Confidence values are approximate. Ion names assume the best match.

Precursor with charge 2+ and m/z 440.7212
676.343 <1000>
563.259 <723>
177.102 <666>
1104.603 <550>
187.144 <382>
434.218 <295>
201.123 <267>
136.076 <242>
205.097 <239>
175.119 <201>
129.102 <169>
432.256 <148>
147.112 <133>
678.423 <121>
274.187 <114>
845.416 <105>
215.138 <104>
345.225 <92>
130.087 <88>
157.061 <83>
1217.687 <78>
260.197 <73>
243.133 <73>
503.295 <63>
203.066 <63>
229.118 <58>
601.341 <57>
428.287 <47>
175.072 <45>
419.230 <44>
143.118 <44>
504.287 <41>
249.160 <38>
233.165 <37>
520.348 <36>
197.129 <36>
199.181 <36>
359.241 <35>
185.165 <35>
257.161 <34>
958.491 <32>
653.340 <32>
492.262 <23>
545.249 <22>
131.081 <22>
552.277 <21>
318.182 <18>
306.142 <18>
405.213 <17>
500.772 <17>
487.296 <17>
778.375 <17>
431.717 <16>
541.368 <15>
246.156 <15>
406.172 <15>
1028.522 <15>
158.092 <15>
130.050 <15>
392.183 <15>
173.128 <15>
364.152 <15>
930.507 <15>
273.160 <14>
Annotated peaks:
  175.119 y1
  274.187 y2
  434.218 y3
  563.259 y4
  676.343 y5
  205.097 b2
  318.182 b3
  158.092 y1-NH3
  257.161 y2-NH3
  545.249 y4-H2O
  177.102 a2
  431.717 p-H2O++
  215.138 int. LE-CO
  243.133 int. LE
Match: GFLEC[Carbamidomethyl]VR
Match probability: 95%
PTMs: carbamidomethylation on C5; Chemical formula: C38H61N11O11S; Theoretical neutral mass: 879.4273 Da; Error: +0.7 ppm; Backbone bonds with an ion: 5 of 6; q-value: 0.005; Neutral mass: 879.428 Da; Residues whose order the peaks leave open: G1-F2

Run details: The specimen is from Nematostella vectensis. Digest: trypsin. Instrument of acquisition: Q Exactive. Note that fragments of known charge are reported as if singly charged.